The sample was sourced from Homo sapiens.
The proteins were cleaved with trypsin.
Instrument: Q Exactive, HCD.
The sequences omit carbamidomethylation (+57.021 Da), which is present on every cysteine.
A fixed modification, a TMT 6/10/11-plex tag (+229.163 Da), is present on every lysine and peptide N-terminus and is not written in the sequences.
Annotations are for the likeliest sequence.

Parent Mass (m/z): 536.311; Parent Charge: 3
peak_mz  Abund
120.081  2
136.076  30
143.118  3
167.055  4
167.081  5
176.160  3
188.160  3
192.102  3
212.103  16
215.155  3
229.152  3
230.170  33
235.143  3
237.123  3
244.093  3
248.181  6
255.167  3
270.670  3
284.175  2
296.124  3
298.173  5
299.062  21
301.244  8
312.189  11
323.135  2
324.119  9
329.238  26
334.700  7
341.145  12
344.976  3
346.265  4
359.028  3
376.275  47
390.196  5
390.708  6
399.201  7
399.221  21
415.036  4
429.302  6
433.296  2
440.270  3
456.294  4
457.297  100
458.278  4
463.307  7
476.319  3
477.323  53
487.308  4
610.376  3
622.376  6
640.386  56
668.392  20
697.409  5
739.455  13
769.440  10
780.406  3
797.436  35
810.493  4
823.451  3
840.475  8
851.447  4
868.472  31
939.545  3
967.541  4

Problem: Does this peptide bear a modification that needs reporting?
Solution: No, nothing to report.

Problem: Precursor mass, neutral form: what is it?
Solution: That works out to 1605.911 Da: (m/z − 1.00728) × 3.

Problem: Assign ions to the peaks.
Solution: 376.28 -> y1 | 477.32 -> y2 | 640.39 -> y3 | 739.46 -> y4 | 810.49 -> y5 | 329.24 -> b1 | 457.30 -> b2 | 668.39 -> b4 | 797.44 -> b5 | 868.47 -> b6 | 967.54 -> b7 | 622.38 -> y3-H2O | 440.27 -> b2-NH3 | 780.41 -> b5-NH3 | 851.45 -> b6-NH3 | 301.24 -> a1 | 429.30 -> a2 | 769.44 -> a5 | 840.48 -> a6 | 939.55 -> a7 | 212.10 -> int(PN) | 244.09 -> int(NE) | 323.14 -> int(PNE-H2O) | 341.15 -> int(PNE) | 136.08 -> imm(Y) | 230.17 -> whole tag

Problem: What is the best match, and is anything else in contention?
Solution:
* VQPNEAVYTK (secure)

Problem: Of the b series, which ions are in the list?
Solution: b1, b2, b4, b5, b6 and b7.

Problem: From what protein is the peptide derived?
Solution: Glucose-6-phosphate 1-dehydrogenase (G6PD, P11413), residues 394 to 403.